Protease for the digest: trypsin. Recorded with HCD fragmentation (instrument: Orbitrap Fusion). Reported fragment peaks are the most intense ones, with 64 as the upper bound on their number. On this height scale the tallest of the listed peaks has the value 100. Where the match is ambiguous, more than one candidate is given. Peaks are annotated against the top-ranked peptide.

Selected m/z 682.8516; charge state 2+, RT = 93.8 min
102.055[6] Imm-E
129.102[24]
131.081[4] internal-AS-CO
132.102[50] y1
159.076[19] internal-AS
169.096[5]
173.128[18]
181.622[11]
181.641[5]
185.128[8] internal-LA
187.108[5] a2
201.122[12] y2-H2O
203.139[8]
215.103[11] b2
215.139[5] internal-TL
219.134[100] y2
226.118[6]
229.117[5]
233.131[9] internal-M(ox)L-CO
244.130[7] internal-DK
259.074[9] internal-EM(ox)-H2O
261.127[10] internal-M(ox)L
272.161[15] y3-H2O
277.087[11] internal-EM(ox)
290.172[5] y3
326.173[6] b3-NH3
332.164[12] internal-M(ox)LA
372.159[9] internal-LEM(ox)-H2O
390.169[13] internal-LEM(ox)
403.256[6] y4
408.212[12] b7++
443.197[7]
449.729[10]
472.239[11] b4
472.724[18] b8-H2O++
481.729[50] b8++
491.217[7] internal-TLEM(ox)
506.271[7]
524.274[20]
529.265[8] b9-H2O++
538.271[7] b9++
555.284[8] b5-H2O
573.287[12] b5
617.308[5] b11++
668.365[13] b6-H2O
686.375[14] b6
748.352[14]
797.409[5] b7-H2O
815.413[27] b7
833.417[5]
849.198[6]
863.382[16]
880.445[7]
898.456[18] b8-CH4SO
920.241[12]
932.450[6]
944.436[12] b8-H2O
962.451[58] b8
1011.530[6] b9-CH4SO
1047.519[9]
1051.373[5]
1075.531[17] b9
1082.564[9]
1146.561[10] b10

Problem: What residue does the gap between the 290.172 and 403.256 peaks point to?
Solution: The gap comes to 113.084. The residue that fits is leucine or isoleucine (L/I), residue mass 113.084.

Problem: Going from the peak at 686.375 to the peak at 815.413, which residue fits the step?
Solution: The spacing of 129.038 matches glutamate (E), whose residue mass is 129.043.

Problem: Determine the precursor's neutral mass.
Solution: From (m/z − 1.00728) × 2 we get 1363.689 Da.

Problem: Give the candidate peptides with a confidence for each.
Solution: VDKETLEM(ox)LASL (99%)

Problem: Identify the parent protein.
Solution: Small ribosomal subunit protein eS17z (RPS17A, P49205), residues 98 to 109; it is shared, with other genes numbering 3.

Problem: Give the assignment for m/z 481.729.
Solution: The peak at m/z 481.729 is assigned to b8++, which represents the first 8 residues (VDKETLEM), charge 2+.

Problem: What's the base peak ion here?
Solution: m/z 219.134 is identified as y2, representing the last 2 residues (SL), charge 1+.

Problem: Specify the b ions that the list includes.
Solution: b2, b4, b5, b6, b7, b8, b9, b10 and b11.